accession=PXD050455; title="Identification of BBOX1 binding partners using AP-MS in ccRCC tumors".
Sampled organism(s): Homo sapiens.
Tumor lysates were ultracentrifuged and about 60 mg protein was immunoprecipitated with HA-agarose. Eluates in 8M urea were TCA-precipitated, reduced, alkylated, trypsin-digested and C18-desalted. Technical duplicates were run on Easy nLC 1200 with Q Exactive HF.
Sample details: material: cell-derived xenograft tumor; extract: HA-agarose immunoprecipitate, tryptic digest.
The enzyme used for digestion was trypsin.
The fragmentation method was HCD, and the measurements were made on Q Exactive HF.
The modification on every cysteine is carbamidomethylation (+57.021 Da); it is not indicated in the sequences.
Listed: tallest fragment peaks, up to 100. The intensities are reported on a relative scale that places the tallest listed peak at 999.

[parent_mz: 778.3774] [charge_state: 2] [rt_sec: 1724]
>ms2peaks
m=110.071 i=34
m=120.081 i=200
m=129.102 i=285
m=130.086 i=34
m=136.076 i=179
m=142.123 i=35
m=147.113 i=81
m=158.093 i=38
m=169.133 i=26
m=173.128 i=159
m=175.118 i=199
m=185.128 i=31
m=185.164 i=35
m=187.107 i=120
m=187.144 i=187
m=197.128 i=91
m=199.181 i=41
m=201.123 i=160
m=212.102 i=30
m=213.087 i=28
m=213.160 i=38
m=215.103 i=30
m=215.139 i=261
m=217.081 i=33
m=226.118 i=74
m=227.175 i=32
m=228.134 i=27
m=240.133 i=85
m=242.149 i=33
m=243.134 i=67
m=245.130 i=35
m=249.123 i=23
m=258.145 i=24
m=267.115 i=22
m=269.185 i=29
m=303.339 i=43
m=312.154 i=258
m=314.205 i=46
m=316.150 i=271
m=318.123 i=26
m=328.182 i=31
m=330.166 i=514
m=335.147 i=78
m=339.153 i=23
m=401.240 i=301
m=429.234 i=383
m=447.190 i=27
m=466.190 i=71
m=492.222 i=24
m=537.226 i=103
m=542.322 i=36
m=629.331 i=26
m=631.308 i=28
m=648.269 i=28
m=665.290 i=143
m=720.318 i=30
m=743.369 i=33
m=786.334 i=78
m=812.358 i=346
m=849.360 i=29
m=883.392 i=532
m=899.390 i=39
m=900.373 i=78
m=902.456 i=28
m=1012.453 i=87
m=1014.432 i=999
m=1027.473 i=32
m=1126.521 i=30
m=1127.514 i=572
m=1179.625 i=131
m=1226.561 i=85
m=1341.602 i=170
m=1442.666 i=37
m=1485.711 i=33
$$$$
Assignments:
- 175.118: y1
- 335.147: y2
- 466.190: y3
- 537.226: y4
- 665.290: y5
- 812.358: y6
- 883.392: y7
- 1014.432: y8
- 1127.514: y9
- 1341.602: y11
- 1442.666: y12
- 215.139: b2
- 330.166: b3
- 429.234: b4
- 542.322: b5
- 158.093: y1-NH3
- 318.123: y2-NH3
- 197.128: b2-H2O
- 312.154: b3-H2O
- 187.144: a2
- 401.240: a4
- 185.164: VI-CO internal
- 187.107: DV-CO internal
- 213.160: VI internal
- 215.103: DV internal
- 217.081: TD internal
- 245.130: IM internal
- 316.150: TDV internal
- 120.081: imm. F
Best hit: ITDVIMAFQAMCR
Reliability: secure
Mods: only the fixed ones | Elemental formula: C66H110N18O19S3 | Share of listed intensity explained: 71% | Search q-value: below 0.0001 | Protein match: Myosin-11 (MYH11, P35749) | Residues: 786-798 | Observed mass: 1554.740 Da | Order taken from the database: none